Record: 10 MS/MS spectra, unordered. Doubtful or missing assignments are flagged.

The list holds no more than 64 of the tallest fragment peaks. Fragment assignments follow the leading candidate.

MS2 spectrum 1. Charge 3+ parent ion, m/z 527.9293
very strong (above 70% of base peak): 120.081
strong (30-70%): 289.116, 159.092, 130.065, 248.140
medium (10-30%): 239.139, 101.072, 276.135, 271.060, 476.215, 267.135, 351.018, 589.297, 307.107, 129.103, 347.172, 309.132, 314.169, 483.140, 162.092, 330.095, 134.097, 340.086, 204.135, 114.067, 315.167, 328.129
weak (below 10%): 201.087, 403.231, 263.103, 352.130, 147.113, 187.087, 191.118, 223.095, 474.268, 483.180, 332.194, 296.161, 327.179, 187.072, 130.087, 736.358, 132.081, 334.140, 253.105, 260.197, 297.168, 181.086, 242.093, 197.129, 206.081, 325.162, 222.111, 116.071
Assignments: 147.11 (y1 +K), 204.14 (y2 +G), 332.19 (y3 +Q), 403.23 (y4 +A), 474.27 (y5 +A), 736.36 (y7 +FD), 276.14 (b2 +[Carbamidomethyl]-AF), 347.17 (b3 +A), 476.22 (b4 +E), 589.30 (b5 +L), 129.10 (y1-H2O), 130.09 (y1-NH3), 315.17 (y3-NH3), 101.07 (a1), 248.14 (a2), 187.07 (int. DA), 201.09 (int. AE), 263.10 (int. FD), 296.16 (int. AEL-H2O), 314.17 (int. AEL), 334.14 (int. AFD), 120.08 (immonium F), 159.09 (immonium W)
Plausible peptides:
1) [Carbamidomethyl]-AFAELWAFDAAQGK	moderate, 75%
Observed mass: 1580.766 Da

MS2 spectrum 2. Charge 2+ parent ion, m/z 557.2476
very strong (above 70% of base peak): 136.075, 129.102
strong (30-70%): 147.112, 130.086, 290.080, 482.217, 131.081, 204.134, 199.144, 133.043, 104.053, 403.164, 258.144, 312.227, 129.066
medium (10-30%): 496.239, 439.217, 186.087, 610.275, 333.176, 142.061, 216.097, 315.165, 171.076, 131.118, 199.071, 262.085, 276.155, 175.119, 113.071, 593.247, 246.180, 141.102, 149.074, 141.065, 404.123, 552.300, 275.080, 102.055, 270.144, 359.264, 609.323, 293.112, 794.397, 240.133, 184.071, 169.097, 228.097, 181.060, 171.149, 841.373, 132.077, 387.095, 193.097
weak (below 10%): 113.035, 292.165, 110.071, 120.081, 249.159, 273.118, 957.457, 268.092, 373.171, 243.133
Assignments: 147.11 (y1 +K), 276.16 (y2 +E), 439.22 (y3 +Y), 552.30 (y4 +L), 841.37 (y6 +C[Carbamidomethyl]E), 273.12 (b2 +[Carbamidomethyl]-TN), 129.10 (y1-H2O), 130.09 (y1-NH3), 258.14 (y2-H2O), 131.08 (a1), 403.16 (int. C[Carbamidomethyl]EL), 404.12 (int. NC[Carbamidomethyl]E), 102.06 (immonium E), 133.04 (immonium C(cam)), 136.08 (immonium Y)
Plausible peptides:
1) [Carbamidomethyl]-TNC[Carbamidomethyl]ELYEK	moderate, 70%
Observed mass: 1112.481 Da

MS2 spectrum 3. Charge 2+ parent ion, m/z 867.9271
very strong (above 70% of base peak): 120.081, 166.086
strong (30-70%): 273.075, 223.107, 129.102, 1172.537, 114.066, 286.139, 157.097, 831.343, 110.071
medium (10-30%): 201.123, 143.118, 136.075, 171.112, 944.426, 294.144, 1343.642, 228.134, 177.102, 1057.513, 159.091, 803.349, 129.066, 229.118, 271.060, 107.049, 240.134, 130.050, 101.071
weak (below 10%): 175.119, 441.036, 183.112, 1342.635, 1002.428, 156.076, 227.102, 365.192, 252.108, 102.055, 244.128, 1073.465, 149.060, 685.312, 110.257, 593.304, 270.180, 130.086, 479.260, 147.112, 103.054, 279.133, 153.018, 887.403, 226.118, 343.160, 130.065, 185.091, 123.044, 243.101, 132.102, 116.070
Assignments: 166.09 (y1 +F), 223.11 (y2 +G), 294.14 (y3 +A), 171.11 (b2 +VA), 286.14 (b3 +D), 831.34 (b7), 944.43 (b8 +L), 1057.51 (b9 +I), 1172.54 (b10 +D), 1342.64 (b12 +IG), 143.12 (a2), 803.35 (a7), 101.07 (int. AG-CO), 129.07 (int. AG), 129.10 (int. GV-CO), 157.10 (int. GV), 201.12 (int. ID-CO), 228.13 (int. GVA), 229.12 (int. ID), 252.11 (int. NH), 270.18 (int. IGV), 365.19 (int. NHL), 479.26 (int. HLID), 110.07 (immonium H), 120.08 (immonium F), 136.08 (immonium Y)
Plausible peptides:
1) VADYMNHLIDIGVAGF	very high, 99%
Modifications: none | Elemental formula: C79H119N19O23S | Mass error: -2.9 ppm | Share of listed intensity explained: 66% | Observed mass: 1733.840 Da | Specificity: one end was not made by the enzyme | Order not shown by the fragments: V1-A2, Y4-H7, I11-G12

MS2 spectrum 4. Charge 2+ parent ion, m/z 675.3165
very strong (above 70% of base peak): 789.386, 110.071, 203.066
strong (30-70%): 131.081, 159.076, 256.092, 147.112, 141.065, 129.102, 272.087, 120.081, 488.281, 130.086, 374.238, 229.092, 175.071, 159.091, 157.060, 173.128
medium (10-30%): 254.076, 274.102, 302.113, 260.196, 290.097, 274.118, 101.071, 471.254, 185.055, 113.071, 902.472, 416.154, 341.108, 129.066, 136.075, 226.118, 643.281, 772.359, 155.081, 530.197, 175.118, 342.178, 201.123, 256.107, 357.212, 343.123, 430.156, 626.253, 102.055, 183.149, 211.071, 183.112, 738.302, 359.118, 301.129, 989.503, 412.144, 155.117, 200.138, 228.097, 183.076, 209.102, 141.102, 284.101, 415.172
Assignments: 147.11 (y1 +K), 260.20 (y2 +L), 374.24 (y3 +N), 488.28 (y4 +N), 789.39 (y6 +N[Deamidated]W), 902.47 (y7 +I), 989.50 (y8 +S), 159.08 (b2 +AS), 274.10 (b3 +D), 129.10 (y1-H2O), 130.09 (y1-NH3), 357.21 (y3-NH3), 471.25 (y4-NH3), 772.36 (y6-NH3), 141.07 (b2-H2O), 256.09 (b3-H2O), 343.12 (b4-H2O), 430.16 (b5-H2O), 131.08 (a2), 157.06 (int. SS-H2O), 173.13 (int. SI-CO), 175.07 (int. SS), 183.11 (int. SI-H2O), 185.06 (int. SD-H2O), 201.12 (int. SI), 203.07 (int. SD), 229.09 (int. NN), 272.09 (int. SDS-H2O), 274.12 (int. N[Deamidated]W-CO), 290.10 (int. SDS), 301.13 (int. WN), 302.11 (int. N[Deamidated]W), 342.18 (int. NNL), 415.17 (int. WNN), 416.15 (int. N[Deamidated]WN), 530.20 (int. N[Deamidated]WNN), 159.09 (immonium W)
Plausible peptides:
1) ASDSSIN[Deamidated]WNNLK	moderate, 70%
2) ASDSSINWN[Deamidated]NLK	very low, 15%
Observed mass: 1348.618 Da

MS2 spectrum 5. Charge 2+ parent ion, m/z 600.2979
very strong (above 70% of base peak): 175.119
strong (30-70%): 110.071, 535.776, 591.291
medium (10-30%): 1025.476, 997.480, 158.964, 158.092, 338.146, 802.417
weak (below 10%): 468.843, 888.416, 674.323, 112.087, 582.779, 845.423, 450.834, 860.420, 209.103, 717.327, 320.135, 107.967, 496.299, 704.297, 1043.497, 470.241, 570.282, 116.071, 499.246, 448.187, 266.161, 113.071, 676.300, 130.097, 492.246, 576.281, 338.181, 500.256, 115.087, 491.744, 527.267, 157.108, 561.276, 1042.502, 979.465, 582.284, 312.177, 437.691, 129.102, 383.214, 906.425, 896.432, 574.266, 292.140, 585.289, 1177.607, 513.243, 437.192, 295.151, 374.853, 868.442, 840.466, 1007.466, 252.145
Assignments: nothing assigned
Plausible peptides: unassigned
Observed mass: 1198.581 Da

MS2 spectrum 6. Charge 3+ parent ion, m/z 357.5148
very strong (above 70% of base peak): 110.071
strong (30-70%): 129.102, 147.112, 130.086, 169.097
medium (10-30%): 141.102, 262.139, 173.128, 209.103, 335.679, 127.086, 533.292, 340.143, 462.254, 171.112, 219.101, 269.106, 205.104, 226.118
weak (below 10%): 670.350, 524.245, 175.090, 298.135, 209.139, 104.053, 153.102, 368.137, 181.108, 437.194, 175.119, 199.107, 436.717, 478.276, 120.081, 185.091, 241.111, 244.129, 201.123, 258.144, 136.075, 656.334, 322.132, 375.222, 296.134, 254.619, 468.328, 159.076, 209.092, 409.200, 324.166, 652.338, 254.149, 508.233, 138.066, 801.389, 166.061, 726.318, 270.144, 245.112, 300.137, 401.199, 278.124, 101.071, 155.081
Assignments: 147.11 (y1 +K), 262.14 (y2 +D), 375.22 (y3 +L), 462.25 (y4 +S), 533.29 (y5 +A), 670.35 (y6 +H), 335.68 (y6^2+), 801.39 (y7 +M), 401.20 (y7^2+), 436.72 (y8^2+ +A), 199.11 (b2 +TP), 270.14 (b3 +A), 129.10 (y1-H2O), 130.09 (y1-NH3), 244.13 (y2-H2O), 245.11 (y2-NH3), 258.14 (y5-H2O^2+), 652.34 (y6-H2O), 296.13 (b6-H2O^2+), 171.11 (a2), 141.10 (int. PA-CO), 159.08 (int. AS), 169.10 (int. PA), 173.13 (int. SL-CO), 181.11 (int. HA-CO), 201.12 (int. SL), 209.10 (int. HA), 241.11 (int. MH-CO), 269.11 (int. MH), 300.14 (int. PAM), 340.14 (int. AMH), 437.19 (int. PAMH), 508.23 (int. PAMHA), 104.05 (immonium M), 110.07 (immonium H)
Plausible peptides:
1) TPAMHASLDK	very high, 99%
Modifications: none | Elemental formula: C45H75N13O15S | Mass error: -0.1 ppm | Share of listed intensity explained: 76% | Observed mass: 1069.523 Da | Specificity: one end was not made by the enzyme | Order not shown by the fragments: T1-P2

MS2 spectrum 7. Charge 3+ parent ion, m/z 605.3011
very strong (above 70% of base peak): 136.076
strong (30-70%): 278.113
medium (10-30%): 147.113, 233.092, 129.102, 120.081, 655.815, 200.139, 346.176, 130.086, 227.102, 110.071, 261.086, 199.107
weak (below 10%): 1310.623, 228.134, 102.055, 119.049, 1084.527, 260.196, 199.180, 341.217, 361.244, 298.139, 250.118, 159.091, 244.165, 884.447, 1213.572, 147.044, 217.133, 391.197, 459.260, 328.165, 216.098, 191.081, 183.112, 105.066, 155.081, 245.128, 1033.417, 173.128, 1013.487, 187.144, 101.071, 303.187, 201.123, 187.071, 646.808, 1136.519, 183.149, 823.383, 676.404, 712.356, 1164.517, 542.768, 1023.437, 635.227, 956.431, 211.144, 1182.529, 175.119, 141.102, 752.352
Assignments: 147.11 (y1 +K), 260.20 (y2 +L), 361.24 (y3 +T), 303.19 (y5^2+ +PF), 676.40 (y6 +A), 884.45 (y8 +GE[Cation:Na]), 1013.49 (y9 +E), 1084.53 (y10 +A), 542.77 (y10^2+), 1213.57 (y11 +E), 1310.62 (y12 +P), 655.82 (y12^2+), 712.36 (y13^2+ +L), 278.11 (b2 +YN), 391.20 (b3 +I), 129.10 (y1-H2O), 130.09 (y1-NH3), 646.81 (y12-H2O^2+), 261.09 (b2-NH3), 250.12 (a2), 183.15 (int. LP-CO), 187.07 (int. EG), 199.11 (int. PE-CO), 200.14 (int. NI-CO), 211.14 (int. LP), 217.13 (int. PF-CO), 227.10 (int. PE), 228.13 (int. NI), 245.13 (int. PF), 298.14 (int. PEA), 328.17 (int. PFT-H2O), 341.22 (int. NIL), 346.18 (int. PFT), 459.26 (int. PFTL), 635.23 (int. PEAEGE[Cation:Na]), 102.06 (immonium E), 120.08 (immonium F), 136.08 (immonium Y)
Plausible peptides:
1) YNILPEAEGEAPFTLK and a sodium ion in place of a proton (+21.982 Da), position not fixed by the fragments	high, 90%
Observed mass: 1812.881 Da

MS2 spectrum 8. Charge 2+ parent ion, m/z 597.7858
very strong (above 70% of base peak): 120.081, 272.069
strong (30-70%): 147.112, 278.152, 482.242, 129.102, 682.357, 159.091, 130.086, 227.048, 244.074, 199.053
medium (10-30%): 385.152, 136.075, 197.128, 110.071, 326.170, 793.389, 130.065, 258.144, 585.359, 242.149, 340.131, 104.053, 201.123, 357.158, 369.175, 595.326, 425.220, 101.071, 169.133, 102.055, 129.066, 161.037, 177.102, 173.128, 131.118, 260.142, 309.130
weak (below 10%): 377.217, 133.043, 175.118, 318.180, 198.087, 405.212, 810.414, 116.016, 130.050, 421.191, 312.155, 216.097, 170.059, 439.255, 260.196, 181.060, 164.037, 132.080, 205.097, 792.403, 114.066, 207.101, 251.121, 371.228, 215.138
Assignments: 147.11 (y1 +K), 278.15 (y2 +M), 425.22 (y3 +F), 482.24 (y4 +G), 595.33 (y5 +L), 682.36 (y6 +S), 810.41 (y7 +Q), 272.07 (b2 +C[Carbamidomethyl]Q[Ammonia-loss]), 385.15 (b3 +L), 129.10 (y1-H2O), 130.09 (y1-NH3), 260.14 (y2-H2O), 792.40 (y7-H2O), 793.39 (y7-NH3), 133.04 (a1), 244.07 (a2), 357.16 (a3), 173.13 (int. SL-CO), 177.10 (int. GF-CO), 198.09 (int. QS-H2O), 201.12 (int. SL), 205.10 (int. GF), 216.10 (int. QS), 242.15 (int. LQ), 258.14 (int. SLG), 318.18 (int. LGF), 405.21 (int. SLGF), 101.07 (immonium Q), 104.05 (immonium M), 120.08 (immonium F)
Plausible peptides:
1) C[Carbamidomethyl]Q[Ammonia-loss]LQSLGFMK	moderate, 75%
Observed mass: 1193.557 Da

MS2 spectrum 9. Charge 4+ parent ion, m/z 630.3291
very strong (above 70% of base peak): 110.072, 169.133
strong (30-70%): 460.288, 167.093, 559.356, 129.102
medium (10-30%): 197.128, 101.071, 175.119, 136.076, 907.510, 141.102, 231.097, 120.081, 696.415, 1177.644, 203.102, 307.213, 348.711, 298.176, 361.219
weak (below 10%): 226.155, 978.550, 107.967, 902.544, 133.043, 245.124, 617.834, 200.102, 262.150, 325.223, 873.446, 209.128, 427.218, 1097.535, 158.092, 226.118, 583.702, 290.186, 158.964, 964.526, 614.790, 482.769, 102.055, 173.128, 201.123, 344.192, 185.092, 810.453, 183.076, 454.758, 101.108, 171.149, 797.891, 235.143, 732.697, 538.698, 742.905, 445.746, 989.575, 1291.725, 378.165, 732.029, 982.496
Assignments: 175.12 (y1 +R), 262.15 (y2 +S), 361.22 (y3 +V), 460.29 (y4 +V), 559.36 (y5 +V), 696.42 (y6 +H), 348.71 (y6^2+), 810.45 (y7 +N), 907.51 (y8 +P), 978.55 (y9 +A), 1177.64 (y11 +AQ), 742.91 (y13^2+ +H[Carbamidomethyl]L), 873.45 (y15^2+ +TC[Carbamidomethyl]), 982.50 (y17^2+ +FA), 1097.54 (y19^2+ +TE), 732.03 (y19^3+), 226.16 (b2 +KP), 325.22 (b3 +V), 614.79 (b10^2+), 158.09 (y1-NH3), 245.12 (y2-NH3), 344.19 (y3-NH3), 445.75 (y8-NH3^2+), 209.13 (b2-NH3), 307.21 (b3-H2O), 797.89 (b14-NH3^2+), 101.11 (a1), 169.13 (int. PV-CO), 173.13 (int. VT-CO), 197.13 (int. PV), 200.10 (int. AQ), 201.12 (int. VT), 203.10 (int. TE-CO), 231.10 (int. TE), 298.18 (int. PVT), 378.17 (int. TEF), 427.22 (int. PVTE), 101.07 (immonium Q), 102.06 (immonium E), 110.07 (immonium H), 120.08 (immonium F), 133.04 (immonium C(cam))
Plausible peptides:
1) KPVTEFATC[Carbamidomethyl]H[Carbamidomethyl]LAQAPNHVVVSR	high, 90%
Modifications: carbamidomethylation on C9 and carbamidomethylation on H10 | Elemental formula: C110H176N34O32S | Mass error: -1.5 ppm | Share of listed intensity explained: 74% | Observed mass: 2517.287 Da | Order not shown by the fragments: K1-P2, T4-E5, F6-A7, T8-C9, A12-Q13

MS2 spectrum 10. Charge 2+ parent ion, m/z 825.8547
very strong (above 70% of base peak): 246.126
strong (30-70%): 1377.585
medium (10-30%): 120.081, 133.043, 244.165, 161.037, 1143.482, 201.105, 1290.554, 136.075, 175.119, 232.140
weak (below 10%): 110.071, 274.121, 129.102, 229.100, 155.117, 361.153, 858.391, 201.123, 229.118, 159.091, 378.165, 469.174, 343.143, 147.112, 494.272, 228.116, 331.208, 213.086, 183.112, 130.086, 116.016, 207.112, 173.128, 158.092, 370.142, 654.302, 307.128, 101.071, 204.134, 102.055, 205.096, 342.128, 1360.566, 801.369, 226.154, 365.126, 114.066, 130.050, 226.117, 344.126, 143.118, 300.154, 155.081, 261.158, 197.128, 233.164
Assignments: 175.12 (y1 +R), 232.14 (y2 +G), 331.21 (y3 +V), 494.27 (y4 +Y), 654.30 (y5 +C[Carbamidomethyl]), 801.37 (y6 +F), 858.39 (y7 +G), 1143.48 (y10 +D[Dehydrated]ST), 1290.55 (y11 +F), 1377.59 (y12 +S), 274.12 (b2 +C[Carbamidomethyl]I), 361.15 (b3 +S), 158.09 (y1-NH3), 1360.57 (y12-NH3), 343.14 (b3-H2O), 133.04 (a1), 246.13 (a2), 173.13 (int. IS-CO), 183.11 (int. IS-H2O), 201.12 (int. IS), 205.10 (int. GF), 365.13 (int. GFC[Carbamidomethyl]), 120.08 (immonium F), 136.08 (immonium Y)
Plausible peptides:
1) C[Carbamidomethyl]ISFD[Dehydrated]STGFC[Carbamidomethyl]YVGR	moderate, 65%
2) C[Carbamidomethyl]ISFDS[Dehydrated]TGFC[Carbamidomethyl]YVGR	very low, 15%
3) C[Carbamidomethyl]ISFDST[Dehydrated]GFC[Carbamidomethyl]YVGR	very low, 10%
Observed mass: 1649.695 Da

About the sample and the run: The biological source of the sample is Rattus norvegicus. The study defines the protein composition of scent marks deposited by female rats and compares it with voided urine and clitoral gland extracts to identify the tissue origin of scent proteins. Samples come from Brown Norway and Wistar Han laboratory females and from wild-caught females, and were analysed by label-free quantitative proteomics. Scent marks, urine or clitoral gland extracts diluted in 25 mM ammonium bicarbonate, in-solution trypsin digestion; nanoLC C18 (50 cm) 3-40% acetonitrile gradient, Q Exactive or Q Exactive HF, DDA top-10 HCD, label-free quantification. enzyme=trypsin.